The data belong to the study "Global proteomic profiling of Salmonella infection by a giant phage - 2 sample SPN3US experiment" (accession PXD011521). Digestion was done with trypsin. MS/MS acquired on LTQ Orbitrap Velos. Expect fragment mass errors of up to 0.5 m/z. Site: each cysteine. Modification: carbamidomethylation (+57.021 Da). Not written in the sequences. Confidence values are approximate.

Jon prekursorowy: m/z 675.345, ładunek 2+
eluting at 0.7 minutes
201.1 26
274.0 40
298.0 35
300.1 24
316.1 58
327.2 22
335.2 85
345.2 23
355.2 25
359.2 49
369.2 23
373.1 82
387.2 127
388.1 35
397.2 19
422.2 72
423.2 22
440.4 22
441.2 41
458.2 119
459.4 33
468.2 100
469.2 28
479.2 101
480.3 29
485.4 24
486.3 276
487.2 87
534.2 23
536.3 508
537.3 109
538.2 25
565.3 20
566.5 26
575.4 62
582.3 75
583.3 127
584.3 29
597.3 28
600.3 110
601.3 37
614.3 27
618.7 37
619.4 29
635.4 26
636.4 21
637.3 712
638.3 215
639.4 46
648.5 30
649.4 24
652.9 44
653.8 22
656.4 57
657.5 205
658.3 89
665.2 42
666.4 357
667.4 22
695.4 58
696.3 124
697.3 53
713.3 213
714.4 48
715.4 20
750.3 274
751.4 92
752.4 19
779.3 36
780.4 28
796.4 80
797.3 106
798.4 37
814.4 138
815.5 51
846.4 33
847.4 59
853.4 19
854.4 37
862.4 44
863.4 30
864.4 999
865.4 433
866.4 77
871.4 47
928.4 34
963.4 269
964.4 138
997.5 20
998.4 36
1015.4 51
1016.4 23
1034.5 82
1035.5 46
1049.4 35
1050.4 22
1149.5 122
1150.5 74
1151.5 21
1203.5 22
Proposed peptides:
1) LSDAVNLTGGSSTK: 0.99
Modified residues: none; Chemical formula: C55H96N16O23; Monoisotopic mass: 1348.6834 Da; Explained intensity: 82%; Bond coverage: 11 of 13
Ion assignments: 201.1 b2; 298.0 b3-18; 316.1 b3; 335.2 y3; 359.2 a4; 369.2 b4-18; 387.2 b4; 388.1 b4 isotope; 422.2 y4; 423.2 y4 isotope; 458.2 a5; 468.2 b5-18; 479.2 y5; 480.3 y5 isotope; 486.3 b5; 487.2 b5 isotope; 536.3 y6; 537.3 y6 isotope; 582.3 b6-18; 583.3 b6-17; 584.3 b6-17 isotope; 600.3 b6; 601.3 b6 isotope; 637.3 y7; 638.3 y7 isotope; 666.4 precursor-18^2+; 695.4 b7-18; 696.3 b7-17; 697.3 b7-17 isotope; 713.3 b7; 714.4 b7 isotope; 750.3 y8; 751.4 y8 isotope; 796.4 b8-18; 797.3 b8-17; 798.4 b8-17 isotope; 814.4 b8; 815.5 b8 isotope; 846.4 y9-18; 847.4 y9-17; 853.4 b9-18; 854.4 b9-17; 864.4 y9; 865.4 y9 isotope; 871.4 b9; 928.4 b10; 963.4 y10; 964.4 y10 isotope; 997.5 b11-18; 998.4 b11-17; 1015.4 b11; 1034.5 y11; 1035.5 y11 isotope; 1149.5 y12; 1150.5 y12 isotope; 1203.5 b13